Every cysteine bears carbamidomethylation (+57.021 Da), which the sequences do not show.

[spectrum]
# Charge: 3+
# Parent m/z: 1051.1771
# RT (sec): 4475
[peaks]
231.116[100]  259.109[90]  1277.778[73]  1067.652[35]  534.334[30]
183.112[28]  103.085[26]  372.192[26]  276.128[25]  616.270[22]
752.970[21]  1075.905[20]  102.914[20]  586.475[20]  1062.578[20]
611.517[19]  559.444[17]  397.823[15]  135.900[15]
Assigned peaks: {"y10": 1067.652, "y10^2+": 534.334, "y12": 1277.778, "b2": 259.109, "b3": 372.192, "b5": 616.270, "a2": 231.116}
Likeliest peptide: (+26.02)-TMLEDLGMDDEGDDDPVPLPNVNAAILKK
Estimated probability: 0.35
Precursor neutral mass: 3150.509 Da

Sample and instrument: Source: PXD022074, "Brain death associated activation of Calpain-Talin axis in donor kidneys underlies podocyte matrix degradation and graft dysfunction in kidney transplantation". Taxonomy: Homo sapiens. Sample conditions: run type: fraction series; material: kidney cortex biopsy, pooled; fraction: gel slice 21. For digestion, trypsin was used. Data acquired on Q Exactive HF.